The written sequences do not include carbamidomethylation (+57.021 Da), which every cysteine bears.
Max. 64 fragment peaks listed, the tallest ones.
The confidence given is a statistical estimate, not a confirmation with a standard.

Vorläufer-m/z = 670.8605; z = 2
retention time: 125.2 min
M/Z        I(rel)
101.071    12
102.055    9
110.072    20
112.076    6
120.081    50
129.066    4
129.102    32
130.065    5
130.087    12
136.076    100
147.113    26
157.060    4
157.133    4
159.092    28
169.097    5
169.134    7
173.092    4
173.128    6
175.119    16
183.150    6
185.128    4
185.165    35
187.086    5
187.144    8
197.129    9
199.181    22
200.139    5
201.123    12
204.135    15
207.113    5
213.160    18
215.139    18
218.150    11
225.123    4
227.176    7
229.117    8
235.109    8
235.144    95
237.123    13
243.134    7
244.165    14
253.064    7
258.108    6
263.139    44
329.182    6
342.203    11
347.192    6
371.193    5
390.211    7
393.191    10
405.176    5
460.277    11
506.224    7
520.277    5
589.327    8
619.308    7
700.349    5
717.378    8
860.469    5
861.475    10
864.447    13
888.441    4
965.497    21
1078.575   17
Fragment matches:
y1 +K: 147.113
y2 +A: 218.150
y3 +E: 347.192
y4 +L: 460.277
y5 +E: 589.327
y6 +Q: 717.378
y7 +F: 864.447
y8 +T: 965.497
y9 +I: 1078.575
b2 +YV: 263.139
y1-18: 129.102
y1-17: 130.087
y2-18: 200.139
y2-17: 201.123
y3-18: 329.182
y6-17: 700.349
a2: 235.144
internal-VI-28: 185.165
internal-IT-28: 187.144
internal-IT-18: 197.129
internal-VI: 213.160
internal-IT: 215.139
internal-EL-18: 225.123
internal-EL: 243.134
internal-QE: 258.108
internal-QEL: 371.193
internal-FQE: 405.176
internal-TFQE: 506.224
Imm-Q: 101.071
Imm-E: 102.055
Imm-F: 120.081
Imm-Y: 136.076
Peptide matches:
  YVITFQELEAK - 99%
PTMs: none
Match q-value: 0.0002
Protein: Putative thiosulfate sulfurtransferase mpst-1 (mpst-1, O17730)
Residues: 181-191
Protein's organism: Caenorhabditis elegans
Stretches of unproven order: Y1-V2

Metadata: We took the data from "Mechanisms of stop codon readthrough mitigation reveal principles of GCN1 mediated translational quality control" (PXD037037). The study's record names Caenorhabditis elegans and Homo sapiens. Digestion: trypsin. Instrument = Q Exactive HF; fragmentation = HCD.